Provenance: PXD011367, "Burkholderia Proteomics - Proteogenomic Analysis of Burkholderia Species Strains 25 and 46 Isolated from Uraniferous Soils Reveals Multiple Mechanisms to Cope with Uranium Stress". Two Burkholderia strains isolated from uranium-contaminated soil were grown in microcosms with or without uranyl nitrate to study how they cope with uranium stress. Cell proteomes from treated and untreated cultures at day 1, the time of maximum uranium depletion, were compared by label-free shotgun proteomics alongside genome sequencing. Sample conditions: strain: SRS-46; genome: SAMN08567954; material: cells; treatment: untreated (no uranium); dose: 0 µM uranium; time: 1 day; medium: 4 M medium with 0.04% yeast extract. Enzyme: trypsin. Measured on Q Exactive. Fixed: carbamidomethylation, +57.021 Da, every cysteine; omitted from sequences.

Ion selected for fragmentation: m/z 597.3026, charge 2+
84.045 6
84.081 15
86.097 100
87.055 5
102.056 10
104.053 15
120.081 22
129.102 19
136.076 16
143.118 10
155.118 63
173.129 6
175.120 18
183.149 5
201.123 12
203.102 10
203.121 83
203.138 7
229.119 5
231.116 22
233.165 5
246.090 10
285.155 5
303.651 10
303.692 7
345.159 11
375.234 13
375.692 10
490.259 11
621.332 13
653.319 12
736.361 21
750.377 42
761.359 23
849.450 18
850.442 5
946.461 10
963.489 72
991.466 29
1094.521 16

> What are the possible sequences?
VMNLDRFDLA
P(correct): 99%
Other contenders: -

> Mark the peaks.
* 203.138 = y(2)
* 621.332 = y(5)
* 736.361 = y(6)
* 849.450 = y(7)
* 963.489 = y(8)
* 1094.521 = y(9)
* 231.116 = b(2)
* 345.159 = b(3)
* 991.466 = b(8)
* 946.461 = y(8)-NH3
* 203.121 = a(2)
* 201.123 = LD-CO internal
* 229.119 = LD internal
* 246.090 = MN internal
* 86.097 = imm L/I
* 87.055 = imm N
* 104.053 = imm M
* 120.081 = imm F